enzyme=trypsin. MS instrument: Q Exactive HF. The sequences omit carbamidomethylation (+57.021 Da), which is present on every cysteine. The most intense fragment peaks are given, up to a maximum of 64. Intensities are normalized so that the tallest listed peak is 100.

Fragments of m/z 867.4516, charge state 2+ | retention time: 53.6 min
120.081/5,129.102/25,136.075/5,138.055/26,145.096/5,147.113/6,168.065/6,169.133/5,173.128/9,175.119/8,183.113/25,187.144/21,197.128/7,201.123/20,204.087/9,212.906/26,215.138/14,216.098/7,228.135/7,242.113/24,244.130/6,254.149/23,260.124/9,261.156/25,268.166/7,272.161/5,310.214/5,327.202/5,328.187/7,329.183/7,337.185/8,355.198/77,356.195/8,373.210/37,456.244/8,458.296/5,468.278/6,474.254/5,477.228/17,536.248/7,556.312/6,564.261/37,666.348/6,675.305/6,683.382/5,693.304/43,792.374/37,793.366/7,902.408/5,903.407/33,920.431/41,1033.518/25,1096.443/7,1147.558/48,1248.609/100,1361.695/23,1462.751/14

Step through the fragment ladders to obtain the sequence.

Since the precursor at m/z 867.4516 has charge 2+, its neutral mass is 1732.889 Da.

y ladder, starting at 19.018 for water plus a proton, read from the C-terminus:
y1 147.113: +128.095 = K
y2 261.156: +114.043 = N
y4 477.228: +216.072 = a gap that could be D + T, or E + S
y5 564.261: +87.033 = S
y6 693.304: +129.043 = E
y7 792.374: +99.070 = V
y8 920.431: +128.057 = Q
y9 1033.518: +113.087 = L/I
y10 1147.558: +114.040 = N
y11 1248.609: +101.051 = T
y12 1361.695: +113.086 = L/I
y13 1462.751: +101.056 = T
Between the last y ion and the whole peptide (MH+): 271.14 = a gap that could be D + R

b series, read from the N-terminus, starting from a proton (1.007):
b2 201.123: +200.116 = a gap that could be L/I + S, or T + V
b3 272.161: +71.038 = A
b4 373.210: +101.049 = T

Sequence with mass gaps: [200.116 Da]ATLTNLQVES[216.072 Da]NK. I and L are not distinguished.

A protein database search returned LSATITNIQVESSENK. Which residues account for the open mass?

LS weighs 200.116, for the gap of 200.116.
SE weighs 216.075, for the gap of 216.072.
Peptide mass: 1732.884 Da (calculated).

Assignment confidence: almost certain, 99%
Assignments: y1-H2O 129.102, y1 147.113, a2 173.128, b2-H2O 183.113, int. TI-CO 187.144, int. TI-H2O 197.128, b2 201.123, int. TI 215.138, int. TN 216.098, int. NI 228.135, int. SAT-H2O 242.113, y2-NH3 244.130, b3-H2O 254.149, int. SAT 260.124, y2 261.156, b3 272.161, int. ITN 329.183, b4-H2O 355.198, int. NIQ 356.195, b4 373.210, b5-H2O 468.278, y4 477.228, y5 564.261, b7-H2O 683.382, y6 693.304, y7 792.374, y8-NH3 903.407, y8 920.431, y9 1033.518, y10 1147.558, y11 1248.609, y12 1361.695, y13 1462.751